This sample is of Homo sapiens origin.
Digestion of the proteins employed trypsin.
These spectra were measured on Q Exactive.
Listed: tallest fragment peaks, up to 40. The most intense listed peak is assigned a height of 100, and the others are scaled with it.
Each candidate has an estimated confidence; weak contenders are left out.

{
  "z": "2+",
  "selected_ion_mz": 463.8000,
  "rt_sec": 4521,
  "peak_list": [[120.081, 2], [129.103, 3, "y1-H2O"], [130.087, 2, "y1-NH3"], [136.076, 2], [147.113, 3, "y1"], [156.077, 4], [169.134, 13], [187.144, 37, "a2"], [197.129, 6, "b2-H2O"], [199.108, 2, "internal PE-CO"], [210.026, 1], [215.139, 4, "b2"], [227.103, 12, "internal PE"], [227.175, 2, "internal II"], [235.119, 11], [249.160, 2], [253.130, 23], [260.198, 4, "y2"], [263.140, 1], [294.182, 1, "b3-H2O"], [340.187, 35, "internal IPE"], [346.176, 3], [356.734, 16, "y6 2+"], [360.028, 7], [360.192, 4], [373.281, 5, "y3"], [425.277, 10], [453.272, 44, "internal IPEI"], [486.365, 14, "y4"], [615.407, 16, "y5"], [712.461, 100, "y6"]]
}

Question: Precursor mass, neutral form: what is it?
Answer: (m/z − 1.00728) × 2 = 925.585 Da.

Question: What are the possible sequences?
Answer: TIPEIIIK (confident)

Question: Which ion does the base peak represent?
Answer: The peak at m/z 712.461 is the ion y6, which here means the last 6 residues (PEIIIK), charge 1+.